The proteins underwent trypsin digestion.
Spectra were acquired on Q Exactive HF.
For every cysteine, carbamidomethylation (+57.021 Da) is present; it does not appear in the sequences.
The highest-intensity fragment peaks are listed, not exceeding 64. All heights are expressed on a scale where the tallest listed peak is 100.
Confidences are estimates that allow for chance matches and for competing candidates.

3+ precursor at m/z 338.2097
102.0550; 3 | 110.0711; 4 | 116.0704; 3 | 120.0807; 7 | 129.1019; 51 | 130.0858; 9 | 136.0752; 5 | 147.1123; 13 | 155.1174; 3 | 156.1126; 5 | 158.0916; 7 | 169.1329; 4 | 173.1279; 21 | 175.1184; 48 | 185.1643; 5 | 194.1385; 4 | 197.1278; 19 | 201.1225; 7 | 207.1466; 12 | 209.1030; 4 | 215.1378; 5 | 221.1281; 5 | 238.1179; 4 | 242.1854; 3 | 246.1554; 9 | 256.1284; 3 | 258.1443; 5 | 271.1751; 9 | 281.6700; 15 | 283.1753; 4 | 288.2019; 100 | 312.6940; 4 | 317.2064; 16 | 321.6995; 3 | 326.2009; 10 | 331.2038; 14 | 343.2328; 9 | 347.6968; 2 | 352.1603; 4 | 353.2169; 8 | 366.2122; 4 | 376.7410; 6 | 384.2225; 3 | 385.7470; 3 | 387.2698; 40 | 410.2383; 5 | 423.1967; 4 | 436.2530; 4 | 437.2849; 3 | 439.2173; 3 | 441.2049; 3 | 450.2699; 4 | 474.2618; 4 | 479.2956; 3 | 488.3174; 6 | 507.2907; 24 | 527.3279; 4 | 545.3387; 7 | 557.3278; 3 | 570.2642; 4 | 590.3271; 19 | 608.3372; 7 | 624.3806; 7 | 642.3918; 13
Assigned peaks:
175.1184 y1
288.2019 y2
387.2698 y3
194.1385 y3^2
488.3174 y4
545.3387 y5
642.3918 y6
321.6995 y6^2
385.7470 y7^2
158.0916 y1-NH3
271.1751 y2-NH3
527.3279 y5-H2O
624.3806 y6-H2O
312.6940 y6-H2O^2
376.7410 y7-H2O^2
353.2169 b3-H2O
450.2699 b4-H2O
507.2907 b5-H2O
608.3372 b6-H2O
102.0550 a1
215.1378 a2
343.2328 a3
173.1279 int. TV-CO
201.1225 int. TV
238.1179 int. PGT-H2O
242.1854 int. LK
256.1284 int. PGT
258.1443 int. GTV
283.1753 int. KPG
384.2225 int. KPGT
Putative peptide: ELKPGTVIR (prob. 0.99)
Modified residues: none; Molecular formula: C45H81N13O13; Share of listed intensity explained: 57%; Precursor neutral mass: 1011.607 Da; Stretches of unproven order: E1-L2